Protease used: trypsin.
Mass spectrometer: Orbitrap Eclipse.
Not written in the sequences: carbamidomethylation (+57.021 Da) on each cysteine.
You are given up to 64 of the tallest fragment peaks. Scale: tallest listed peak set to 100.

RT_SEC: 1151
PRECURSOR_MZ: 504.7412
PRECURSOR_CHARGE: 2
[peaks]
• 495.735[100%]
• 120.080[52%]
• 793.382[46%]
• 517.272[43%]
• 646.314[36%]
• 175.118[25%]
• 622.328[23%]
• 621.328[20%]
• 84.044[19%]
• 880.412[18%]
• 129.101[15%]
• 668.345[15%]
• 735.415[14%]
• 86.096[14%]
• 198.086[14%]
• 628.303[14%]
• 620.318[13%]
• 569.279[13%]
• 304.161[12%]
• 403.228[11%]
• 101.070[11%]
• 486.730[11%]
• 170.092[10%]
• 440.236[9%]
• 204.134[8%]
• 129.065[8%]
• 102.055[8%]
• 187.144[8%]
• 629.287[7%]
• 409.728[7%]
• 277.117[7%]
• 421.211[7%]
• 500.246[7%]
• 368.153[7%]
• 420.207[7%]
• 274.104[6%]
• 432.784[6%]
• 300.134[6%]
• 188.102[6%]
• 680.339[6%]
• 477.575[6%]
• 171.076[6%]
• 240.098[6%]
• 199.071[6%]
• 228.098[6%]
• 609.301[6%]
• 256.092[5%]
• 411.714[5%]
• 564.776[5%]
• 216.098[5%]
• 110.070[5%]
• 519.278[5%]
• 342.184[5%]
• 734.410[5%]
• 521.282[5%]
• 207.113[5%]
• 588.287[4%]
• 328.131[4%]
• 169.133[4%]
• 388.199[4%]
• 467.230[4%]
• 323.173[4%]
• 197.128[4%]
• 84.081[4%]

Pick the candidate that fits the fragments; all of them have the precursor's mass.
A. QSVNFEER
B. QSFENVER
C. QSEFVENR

Option B. The counts of b and y ions that match are 5 for A, 8 for B and 5 for C.

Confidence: 99%
Interpreted peaks: 175.118 y1, 304.161 y2, 403.228 y3, 517.272 y4, 646.314 y5, 793.382 y6, 880.412 y7, 216.098 b2, 500.246 y4-NH3, 628.303 y5-H2O, 629.287 y5-NH3, 198.086 b2-H2O, 199.071 b2-NH3, 101.070 a1, 188.102 a2, 495.735 parent-H2O(2+), 277.117 internal FE, 84.044 imm. E-H2O, 102.055 imm. E, 120.080 imm. F